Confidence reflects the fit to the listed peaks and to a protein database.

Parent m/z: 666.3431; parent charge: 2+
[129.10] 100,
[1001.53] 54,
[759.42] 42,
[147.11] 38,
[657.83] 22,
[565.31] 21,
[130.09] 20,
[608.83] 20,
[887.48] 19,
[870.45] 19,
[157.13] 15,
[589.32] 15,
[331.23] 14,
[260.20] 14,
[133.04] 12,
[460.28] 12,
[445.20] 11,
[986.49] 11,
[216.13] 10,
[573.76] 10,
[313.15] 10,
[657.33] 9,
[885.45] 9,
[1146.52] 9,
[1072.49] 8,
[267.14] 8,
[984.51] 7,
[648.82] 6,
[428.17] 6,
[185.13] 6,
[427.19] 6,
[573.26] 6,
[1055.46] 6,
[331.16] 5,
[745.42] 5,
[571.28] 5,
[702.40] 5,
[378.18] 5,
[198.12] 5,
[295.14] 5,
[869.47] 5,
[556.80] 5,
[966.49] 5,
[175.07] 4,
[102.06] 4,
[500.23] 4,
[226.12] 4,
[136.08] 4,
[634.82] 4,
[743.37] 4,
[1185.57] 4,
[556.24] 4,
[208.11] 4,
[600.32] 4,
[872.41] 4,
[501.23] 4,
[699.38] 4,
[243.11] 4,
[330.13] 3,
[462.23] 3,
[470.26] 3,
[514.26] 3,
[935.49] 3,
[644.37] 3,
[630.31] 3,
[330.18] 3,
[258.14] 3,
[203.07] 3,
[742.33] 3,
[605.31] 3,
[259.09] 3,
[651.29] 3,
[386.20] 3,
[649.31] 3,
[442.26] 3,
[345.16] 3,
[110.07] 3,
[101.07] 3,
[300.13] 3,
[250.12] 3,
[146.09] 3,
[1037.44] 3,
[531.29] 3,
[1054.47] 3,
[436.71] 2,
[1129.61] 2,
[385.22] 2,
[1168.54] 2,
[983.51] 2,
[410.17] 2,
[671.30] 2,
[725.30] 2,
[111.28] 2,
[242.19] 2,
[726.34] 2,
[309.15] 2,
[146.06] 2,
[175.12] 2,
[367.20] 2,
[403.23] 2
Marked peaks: {"y1": 147.11, "y2": 260.20, "y3": 331.23, "y4": 460.28, "y5": 589.32, "y6": 702.40, "y7": 759.42, "y8": 887.48, "y9": 1001.53, "y10": 1129.61, "y10++": 565.31, "y11++": 608.83, "b2": 203.07, "b3": 331.16, "b4": 445.20, "b5": 573.26, "b7": 743.37, "b8": 872.41, "b8++": 436.71, "b9++": 501.23, "b10": 1072.49, "b11": 1185.57, "y1-H2O": 129.10, "y1-NH3": 130.09, "y2-H2O": 242.19, "y4-H2O": 442.26, "y8-H2O": 869.47, "y8-NH3": 870.45, "y9-H2O": 983.51, "y10-NH3++": 556.80, "y11-NH3++": 600.32, "b3-H2O": 313.15, "b4-H2O": 427.19, "b4-NH3": 428.17, "b5-NH3": 556.24, "b7-NH3": 726.34, "b10-H2O": 1054.47, "b10-NH3": 1055.46, "b11-NH3": 1168.54, "a2": 175.07, "p-H2O++": 657.33, "p-NH3++": 657.83, "int AL-CO": 157.13, "int AL": 185.13, "int SK-H2O": 198.12, "int SK": 216.13, "int NQ": 243.11, "int EE": 259.09, "int NQG": 300.13, "int EEA": 330.13, "int SKN": 330.18, "imm(Q)": 101.07, "imm(E)": 102.06}
Peptide matches:
#1 N(+0.98)SKNQGIEEALK (prob. 99%)
Modified residues: deamidation on N1 | Molecular formula: C55H94N16O22 | Precursor mass error: -0.9 ppm | Bond coverage: 11 of 11 | Source protein: Vinculin (VCL, P18206) | Species: Homo sapiens | Observed mass: 1330.672 Da | Order taken from the database: none

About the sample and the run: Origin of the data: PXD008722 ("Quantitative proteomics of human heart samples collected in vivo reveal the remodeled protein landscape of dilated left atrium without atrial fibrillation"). Species sampled: Homo sapiens. Conditions of this sample: material: right atrium biopsy; clinical group: mitral valve regurgitation; fraction: 12. Protease: trypsin. The instrument in this experiment was Q Exactive; ions were fragmented by HCD.